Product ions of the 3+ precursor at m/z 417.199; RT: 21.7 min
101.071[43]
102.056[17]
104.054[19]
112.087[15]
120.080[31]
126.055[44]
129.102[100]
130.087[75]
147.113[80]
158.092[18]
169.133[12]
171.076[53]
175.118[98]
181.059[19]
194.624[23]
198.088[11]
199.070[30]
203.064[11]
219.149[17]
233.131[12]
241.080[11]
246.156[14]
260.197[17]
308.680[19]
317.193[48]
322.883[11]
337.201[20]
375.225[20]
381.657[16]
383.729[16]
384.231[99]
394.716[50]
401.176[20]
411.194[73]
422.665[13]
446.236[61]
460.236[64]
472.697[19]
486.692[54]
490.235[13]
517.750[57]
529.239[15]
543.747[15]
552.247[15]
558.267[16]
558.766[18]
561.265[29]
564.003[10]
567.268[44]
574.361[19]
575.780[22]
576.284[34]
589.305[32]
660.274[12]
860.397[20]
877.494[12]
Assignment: QSDMDREQLK, probability 0.99
PTMs: none
Explained intensity: 47%
Bond coverage: 7 of 9
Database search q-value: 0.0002
Stretches of unproven order: R6-Q8
Ions assigned:
101.07 a1+
102.06 immonium E
104.05 immonium M
112.09 immonium R-NH3
129.10 y1-H2O+
130.09 y1-NH3+
147.11 y1+
198.09 b2-H2O+
199.07 b2-NH3+
260.20 y2+
337.20 y5++
394.72 y6++
401.18 internal DRE
411.19 p-H2O+++
422.67 b7-H2O++
460.24 y7++
486.69 b8-H2O++
517.75 y8++
529.24 internal DREQ
552.25 b9++
561.27 y9++

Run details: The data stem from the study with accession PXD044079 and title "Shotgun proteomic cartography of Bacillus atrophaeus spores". This one is from Bacillus atrophaeus ATCC 9372. Conditions of this sample: strain: ATCC 9372; material: spores; extract: SDS-PAGE single band, trypsin digest. Peptides were produced with trypsin as the protease. Measured on Q Exactive HF.